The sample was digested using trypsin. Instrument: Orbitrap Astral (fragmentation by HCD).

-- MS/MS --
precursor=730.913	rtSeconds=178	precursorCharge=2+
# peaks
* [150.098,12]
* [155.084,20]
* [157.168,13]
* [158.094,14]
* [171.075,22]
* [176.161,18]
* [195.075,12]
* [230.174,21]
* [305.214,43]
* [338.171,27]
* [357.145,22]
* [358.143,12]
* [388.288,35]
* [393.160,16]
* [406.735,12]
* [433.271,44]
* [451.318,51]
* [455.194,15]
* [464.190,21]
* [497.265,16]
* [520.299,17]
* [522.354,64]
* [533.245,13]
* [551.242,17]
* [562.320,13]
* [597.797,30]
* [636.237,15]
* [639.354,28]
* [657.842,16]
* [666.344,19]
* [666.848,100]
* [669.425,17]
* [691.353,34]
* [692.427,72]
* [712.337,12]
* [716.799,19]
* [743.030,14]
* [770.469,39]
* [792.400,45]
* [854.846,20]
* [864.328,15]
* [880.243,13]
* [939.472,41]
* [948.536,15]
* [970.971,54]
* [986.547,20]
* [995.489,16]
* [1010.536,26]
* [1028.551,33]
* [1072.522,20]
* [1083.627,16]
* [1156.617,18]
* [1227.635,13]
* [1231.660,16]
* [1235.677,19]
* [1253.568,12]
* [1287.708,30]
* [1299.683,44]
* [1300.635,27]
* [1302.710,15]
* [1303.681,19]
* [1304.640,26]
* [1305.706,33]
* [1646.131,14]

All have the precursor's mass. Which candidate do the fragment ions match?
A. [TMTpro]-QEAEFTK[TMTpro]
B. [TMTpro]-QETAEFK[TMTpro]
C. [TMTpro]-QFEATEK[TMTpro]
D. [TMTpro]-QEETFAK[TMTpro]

[TMTpro]-QEETFAK[TMTpro], candidate D. Number of matched b and y ions: 4 for A, 4 for B, 3 for C and 9 for D.

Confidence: 99%
Fragment assignments:
| m/z | ion |
|---|---|
| 451.318 | y1 |
| 522.354 | y2 |
| 669.425 | y3 |
| 770.469 | y4 |
| 1028.551 | y6 |
| 433.271 | b1 |
| 691.353 | b3 |
| 792.400 | b4 |
| 939.472 | b5 |
| 1010.536 | y6-H2O |
| 305.214 | whole tag |